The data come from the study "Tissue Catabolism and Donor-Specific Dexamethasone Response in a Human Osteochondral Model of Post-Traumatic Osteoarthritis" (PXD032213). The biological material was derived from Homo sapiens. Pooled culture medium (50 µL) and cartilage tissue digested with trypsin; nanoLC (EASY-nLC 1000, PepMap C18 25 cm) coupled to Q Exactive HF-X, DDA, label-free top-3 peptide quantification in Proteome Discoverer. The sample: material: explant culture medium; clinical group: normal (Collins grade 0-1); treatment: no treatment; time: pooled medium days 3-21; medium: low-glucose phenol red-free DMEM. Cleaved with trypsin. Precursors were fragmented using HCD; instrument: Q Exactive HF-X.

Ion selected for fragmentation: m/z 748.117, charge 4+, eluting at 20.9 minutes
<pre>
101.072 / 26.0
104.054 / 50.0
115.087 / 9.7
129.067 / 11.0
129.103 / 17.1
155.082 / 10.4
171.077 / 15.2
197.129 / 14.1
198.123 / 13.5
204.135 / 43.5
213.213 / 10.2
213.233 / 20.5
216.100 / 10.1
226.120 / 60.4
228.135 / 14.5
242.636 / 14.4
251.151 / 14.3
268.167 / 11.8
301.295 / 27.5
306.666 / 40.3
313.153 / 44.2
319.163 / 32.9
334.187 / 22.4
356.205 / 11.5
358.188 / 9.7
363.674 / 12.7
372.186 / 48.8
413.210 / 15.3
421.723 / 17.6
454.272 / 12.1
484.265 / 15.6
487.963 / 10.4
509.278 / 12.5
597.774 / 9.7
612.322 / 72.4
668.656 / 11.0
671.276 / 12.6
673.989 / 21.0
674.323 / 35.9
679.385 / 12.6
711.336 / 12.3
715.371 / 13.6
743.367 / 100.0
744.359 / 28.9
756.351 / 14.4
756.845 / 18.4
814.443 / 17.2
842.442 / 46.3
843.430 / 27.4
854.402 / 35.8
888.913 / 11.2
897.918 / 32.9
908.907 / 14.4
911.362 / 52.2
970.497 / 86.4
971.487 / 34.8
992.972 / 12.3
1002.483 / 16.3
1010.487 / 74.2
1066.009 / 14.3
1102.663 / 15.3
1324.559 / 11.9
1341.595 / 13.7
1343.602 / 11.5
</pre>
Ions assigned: 204.135 -> y2 +GK | 319.163 -> y3 +N(+0.98) | 911.362 -> y8 | 1341.595 -> y12 | 756.351 -> y14^2 +AV | 854.402 -> y16^2 +PV | 897.918 -> y17^2 +S | 1010.487 -> y19^2 +PQ | 673.989 -> y19^3 | 356.205 -> b3 +RQA | 484.265 -> b4 +Q | 242.636 -> b4^2 | 612.322 -> b5 +Q | 306.666 -> b5^2 | 743.367 -> b6 +M | 372.186 -> b6^2 | 842.442 -> b7 +V | 421.723 -> b7^2 | 970.497 -> b8 +Q | 129.103 -> y1-18 | 1324.559 -> y12-17 | 888.913 -> y17-18^2 | 1066.009 -> y20-17^2 | 363.674 -> b6-17^2 | 413.210 -> b7-17^2 | 715.371 -> a6 | 814.443 -> a7 | 155.082 -> PG internal | 197.129 -> PV internal | 198.123 -> QP-28 internal | 216.100 -> QS internal | 226.120 -> QP internal | 228.135 -> VQ internal | 268.167 -> PVA internal | 313.153 -> PQS internal | 454.272 -> PVAVS internal | 509.278 -> PQSPV internal | 101.072 -> immonium Q | 104.054 -> immonium M | 674.323 -> y19^3 iso1
Peptide: RQAQQMVQPQSPVAVSQSKPGC(+57.02)YDN(+0.98)GK
Confidence: high
PTMs: carbamidomethylation on C22 and deamidation on N25 | Formula: C124H201N39O43S2 | Calculated mass: 2988.4182 Da | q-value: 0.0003 | Source protein: Fibronectin (FN1, P02751) | Residues: 31-57 | Organism: Homo sapiens